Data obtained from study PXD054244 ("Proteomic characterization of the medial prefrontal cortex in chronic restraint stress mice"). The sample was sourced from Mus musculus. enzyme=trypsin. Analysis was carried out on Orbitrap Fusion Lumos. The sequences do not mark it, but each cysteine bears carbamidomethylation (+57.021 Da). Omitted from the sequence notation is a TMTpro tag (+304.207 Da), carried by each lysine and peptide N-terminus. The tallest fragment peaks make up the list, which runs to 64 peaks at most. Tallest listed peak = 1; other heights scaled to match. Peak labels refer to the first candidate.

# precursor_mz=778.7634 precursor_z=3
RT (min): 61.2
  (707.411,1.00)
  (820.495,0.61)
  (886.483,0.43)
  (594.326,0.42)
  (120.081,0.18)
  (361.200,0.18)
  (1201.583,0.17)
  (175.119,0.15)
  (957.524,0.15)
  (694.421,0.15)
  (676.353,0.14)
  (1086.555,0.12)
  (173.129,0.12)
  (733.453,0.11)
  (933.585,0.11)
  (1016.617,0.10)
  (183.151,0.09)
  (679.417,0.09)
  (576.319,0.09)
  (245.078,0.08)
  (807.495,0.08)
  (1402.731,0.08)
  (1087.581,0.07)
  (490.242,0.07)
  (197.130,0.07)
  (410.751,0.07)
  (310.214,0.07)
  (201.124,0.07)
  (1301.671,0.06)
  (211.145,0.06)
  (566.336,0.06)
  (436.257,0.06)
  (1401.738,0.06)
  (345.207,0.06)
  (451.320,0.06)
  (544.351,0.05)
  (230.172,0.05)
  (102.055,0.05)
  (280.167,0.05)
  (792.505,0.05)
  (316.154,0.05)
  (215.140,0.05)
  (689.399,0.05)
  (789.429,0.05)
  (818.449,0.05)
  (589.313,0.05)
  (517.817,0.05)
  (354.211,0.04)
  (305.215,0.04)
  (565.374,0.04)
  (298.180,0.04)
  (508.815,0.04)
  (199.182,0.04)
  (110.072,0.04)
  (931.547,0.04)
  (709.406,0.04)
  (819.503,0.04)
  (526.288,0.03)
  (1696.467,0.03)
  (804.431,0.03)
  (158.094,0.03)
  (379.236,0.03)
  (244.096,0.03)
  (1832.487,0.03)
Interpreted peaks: 707.411 = b4; 820.495 = b5; 886.483 = y7; 594.326 = b3; 361.200 = y2; 1201.583 = y10; 175.119 = y1; 957.524 = y8; 1086.555 = y9; 173.129 = TV-CO internal; 933.585 = b6; 1016.617 = b7-H2O; 183.151 = PL-CO internal; 679.417 = a4; 576.319 = b3-H2O; 245.078 = DE internal; 490.242 = y3; 197.130 = TL-H2O internal; 201.124 = TV internal; 211.145 = PL internal; 566.336 = a3; 436.257 = b1; 102.055 = E immonium; 280.167 = PLS-H2O internal; 792.505 = a5; 316.154 = TVD internal; 215.140 = TL internal; 689.399 = b4-H2O; 789.429 = y6; 589.313 = y4; 305.215 = intact tag; 298.180 = PLS internal; 526.288 = PLSVE internal; 158.094 = y1-NH3
ID: MGTLLLTVDEAPLSVEWR
Probability: 0.99
Monoisotopic mass: 2333.2626 Da
Intensity explained: 72%
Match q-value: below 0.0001
Source protein: Geranylgeranyl transferase type-2 subunit alpha (Rabggta, Q9JHK4)
Residues: 271-288
Residues whose order the peaks leave open: G2-T3, T7-V8, L13-S14